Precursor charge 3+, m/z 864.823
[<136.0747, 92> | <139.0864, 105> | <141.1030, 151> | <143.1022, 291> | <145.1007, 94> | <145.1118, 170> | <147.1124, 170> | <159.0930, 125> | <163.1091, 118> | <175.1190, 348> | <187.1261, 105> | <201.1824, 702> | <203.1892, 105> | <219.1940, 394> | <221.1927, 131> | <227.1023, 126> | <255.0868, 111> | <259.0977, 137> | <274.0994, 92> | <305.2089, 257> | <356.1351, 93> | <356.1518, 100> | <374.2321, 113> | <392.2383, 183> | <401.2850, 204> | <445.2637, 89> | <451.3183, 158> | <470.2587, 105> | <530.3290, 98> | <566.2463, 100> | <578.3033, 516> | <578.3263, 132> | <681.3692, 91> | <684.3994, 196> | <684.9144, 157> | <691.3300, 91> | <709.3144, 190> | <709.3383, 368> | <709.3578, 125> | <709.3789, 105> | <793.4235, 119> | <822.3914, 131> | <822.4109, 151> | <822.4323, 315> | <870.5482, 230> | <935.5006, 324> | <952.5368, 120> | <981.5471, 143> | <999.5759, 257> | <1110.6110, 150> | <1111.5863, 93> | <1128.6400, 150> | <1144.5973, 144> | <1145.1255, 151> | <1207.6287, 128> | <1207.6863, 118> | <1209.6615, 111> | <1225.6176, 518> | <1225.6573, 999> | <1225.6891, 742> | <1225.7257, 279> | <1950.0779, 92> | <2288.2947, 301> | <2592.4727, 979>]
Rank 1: [+304.2054]-SADMLLK[+304.2054]PEELNLELIR - confident
Modified residues: an iTRAQ 8-plex tag on the N-terminus and an iTRAQ 8-plex tag on K7 | Chemical formula: C101[13C]14H198N28[15N]2O34S | Cleavages seen: 13 of 16 | Measured neutral mass: 2591.447 Da | Termini: one end was not made by the enzyme
Assignments:
175.1190  y1
401.2850  y3
530.3290  y4
870.5482  y7
999.5759  y8
1128.6400  y9
1225.6891  y10
392.2383  b1
578.3033  b3
709.3578  b4
822.4323  b5
935.5006  b6
684.3994  b7^2+
1950.0779  b12
1110.6110  y9-18
1111.5863  y9-17
1207.6863  y10-18
445.2637  b2-18
691.3300  b4-18
2288.2947  b15-17
2592.4727  parent
470.2587  int(ELNL)

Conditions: The sample analysed here came from Arachis hypogaea. Sample conditions: run type: fraction series; material: shell; extract: high-pH reversed-phase peptide fraction; itraq channels: mixed treatment conditions. Proteins were proteolysed with trypsin. The instrument was TripleTOF 5600.